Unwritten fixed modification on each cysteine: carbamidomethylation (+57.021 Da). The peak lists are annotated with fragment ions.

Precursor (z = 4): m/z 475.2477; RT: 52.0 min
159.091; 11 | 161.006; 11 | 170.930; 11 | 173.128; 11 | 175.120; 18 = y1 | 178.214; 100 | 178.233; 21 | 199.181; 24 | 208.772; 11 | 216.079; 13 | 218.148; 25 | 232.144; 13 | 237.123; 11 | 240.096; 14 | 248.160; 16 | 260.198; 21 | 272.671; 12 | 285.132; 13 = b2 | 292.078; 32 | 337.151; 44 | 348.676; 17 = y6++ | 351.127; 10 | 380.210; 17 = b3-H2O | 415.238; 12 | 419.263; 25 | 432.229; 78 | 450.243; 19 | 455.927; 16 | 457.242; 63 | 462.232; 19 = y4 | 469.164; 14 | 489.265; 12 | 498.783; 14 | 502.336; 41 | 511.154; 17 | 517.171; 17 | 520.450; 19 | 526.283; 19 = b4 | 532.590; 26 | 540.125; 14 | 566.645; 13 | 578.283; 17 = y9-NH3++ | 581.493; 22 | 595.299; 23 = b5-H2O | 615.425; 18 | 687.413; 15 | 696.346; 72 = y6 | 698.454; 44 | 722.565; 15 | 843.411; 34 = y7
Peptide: HFIQSLSK[GG]FPHESAR (prob. 90%)
Modifications: a diglycine remnant of ubiquitin on K8; Bond coverage: 6 of 14; Protein match: Superkiller complex protein 3 (SKIC3, Q6PGP7); Position in protein: 207-221; Species: Homo sapiens

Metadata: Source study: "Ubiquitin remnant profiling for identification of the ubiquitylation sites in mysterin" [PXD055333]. The analysed material came from Homo sapiens. Sample details: strain: HEK293T; material: cells; genotype: mysterin RZ finger mutant (H4509A) overexpression; extract: K-ε-GG ubiquitin remnant peptide enrichment. Digestion: trypsin. Precursors were fragmented using HCD; instrument: Orbitrap Fusion Lumos.